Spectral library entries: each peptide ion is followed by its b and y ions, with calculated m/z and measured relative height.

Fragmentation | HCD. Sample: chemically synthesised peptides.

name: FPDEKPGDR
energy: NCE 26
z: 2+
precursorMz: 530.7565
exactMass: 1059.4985
mz: [175.119, 245.128, 351.182, 357.676, 360.155, 408.696, 444.220, 457.222, 489.198, 572.315, 617.293, 701.358, 714.346, 816.385, 886.394, 913.437]
intensity: [22, 7, 4, 7, 7, 26, 30, 100, 11, 11, 15, 15, 44, 30, 11, 7]
label: ["y1", "b2", "y6++", "b6++", "b3", "y7++", "y4", "y8++", "b4", "y5", "b5", "y6", "b6", "y7", "b8", "y8"]

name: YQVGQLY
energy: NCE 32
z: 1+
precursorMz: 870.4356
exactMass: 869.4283
mz: [182.081, 292.129, 295.165, 391.198, 423.224, 448.219, 576.278, 579.314, 689.362]
intensity: [9, 100, 14, 14, 2, 11, 7, 2, 5]
label: ["y1", "b2", "y2", "b3", "y3", "b4", "b5", "y5", "b6"]

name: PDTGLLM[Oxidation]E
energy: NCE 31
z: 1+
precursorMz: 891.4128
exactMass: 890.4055
mz: [148.060, 213.087, 295.096, 314.135, 371.156, 408.180, 484.240, 521.264, 578.285, 597.324, 679.333, 744.360, 794.360]
intensity: [2, 18, 51, 36, 42, 39, 100, 5, 5, 60, 11, 12, 1]
label: ["y1", "b2", "y2", "b3", "b4", "y3", "b5", "y4", "y5", "b6", "y6", "b7", "y7"]

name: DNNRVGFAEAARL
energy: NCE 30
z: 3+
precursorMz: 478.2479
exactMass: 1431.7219
mz: [132.102, 215.642, 230.077, 250.614, 288.203, 300.148, 315.682, 328.659, 359.240, 402.193, 430.277, 500.221, 545.312, 559.320, 599.290, 602.333, 630.357, 656.311, 659.355, 777.425, 803.379, 834.447, 874.417, 933.515, 1003.459]
intensity: [20, 2, 8, 7, 6, 1, 5, 5, 30, 4, 100, 19, 6, 90, 5, 37, 58, 42, 4, 8, 32, 14, 13, 2, 2]
label: ["y1", "y4++", "b2", "b4++", "y2", "b5++", "y6++", "b6++", "y3", "b7++", "y4", "b4", "y10++", "y5", "b5", "y11++", "y6", "b6", "y12++", "y7", "b7", "y8", "b8", "y9", "b9"]

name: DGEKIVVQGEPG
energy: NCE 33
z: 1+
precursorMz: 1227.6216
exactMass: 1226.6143
mz: [173.056, 173.092, 302.098, 302.135, 430.193, 487.215, 543.277, 586.283, 642.346, 685.352, 741.414, 869.473, 926.494, 1055.537, 1112.595]
intensity: [2, 9, 15, 1, 40, 4, 94, 3, 100, 1, 46, 14, 10, 29, 2]
label: ["b2", "y2", "b3", "y3", "b4", "y5", "b5", "y6", "b6", "y7", "b7", "b8", "b9", "b10", "y11"]

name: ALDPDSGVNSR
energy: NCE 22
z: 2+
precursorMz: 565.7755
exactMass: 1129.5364
mz: [185.128, 300.155, 376.194, 416.201, 473.715, 475.262, 530.257, 532.284, 599.267, 619.316, 734.343, 755.357, 831.396, 946.422]
intensity: [34, 55, 4, 100, 80, 2, 3, 6, 2, 6, 4, 1, 55, 29]
label: ["b2", "b3", "y3", "y8++", "y9++", "y4", "y10++", "y5", "b6", "y6", "y7", "b8", "y8", "y9"]

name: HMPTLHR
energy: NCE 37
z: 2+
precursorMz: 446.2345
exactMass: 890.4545
mz: [175.119, 269.107, 312.178, 526.310, 623.362, 754.403]
intensity: [46, 39, 8, 4, 100, 22]
label: ["y1", "b2", "y2", "y4", "y5", "y6"]

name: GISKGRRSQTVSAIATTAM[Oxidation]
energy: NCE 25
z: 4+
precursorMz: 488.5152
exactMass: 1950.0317
mz: [166.053, 171.113, 237.090, 338.138, 357.872, 390.895, 419.906, 439.186, 443.585, 481.279, 504.958, 510.223, 536.305, 538.641, 585.839, 623.307, 629.355, 664.873, 721.415, 756.934, 807.458, 857.982]
intensity: [71, 2, 23, 6, 2, 5, 5, 5, 8, 6, 11, 8, 3, 3, 4, 2, 11, 100, 48, 27, 4, 4]
label: ["y1", "b2", "y2", "y3", "b10+++", "b11+++", "b12+++", "y4", "b13+++", "b14+++", "b15+++", "y5", "b10++", "b16+++", "b11++", "y6", "b12++", "b13++", "b14++", "b15++", "b16++", "b17++"]

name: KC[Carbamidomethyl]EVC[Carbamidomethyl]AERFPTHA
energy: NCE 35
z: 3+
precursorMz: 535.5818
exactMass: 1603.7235
mz: [227.114, 289.133, 328.162, 364.696, 418.175, 425.214, 517.244, 544.751, 572.283, 590.766, 594.285, 639.292, 658.806, 677.275, 689.816, 728.384, 738.822, 857.426, 928.464, 1088.494, 1187.563]
intensity: [100, 15, 9, 4, 4, 17, 24, 22, 9, 17, 26, 11, 41, 2, 65, 9, 67, 7, 13, 17, 9]
label: ["y2", "b2", "y3", "y6++", "b3", "y4", "b4", "y9++", "y5", "b9++", "y10++", "b10++", "y11++", "b5", "b11++", "y6", "y12++", "y7", "y8", "y9", "y10"]

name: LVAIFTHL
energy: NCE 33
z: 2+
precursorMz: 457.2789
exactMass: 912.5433
mz: [132.102, 213.160, 269.161, 284.197, 370.208, 517.277, 630.361, 701.398, 800.466]
intensity: [12, 52, 100, 12, 27, 32, 12, 58, 5]
label: ["y1", "b2", "y2", "b3", "y3", "y4", "y5", "y6", "y7"]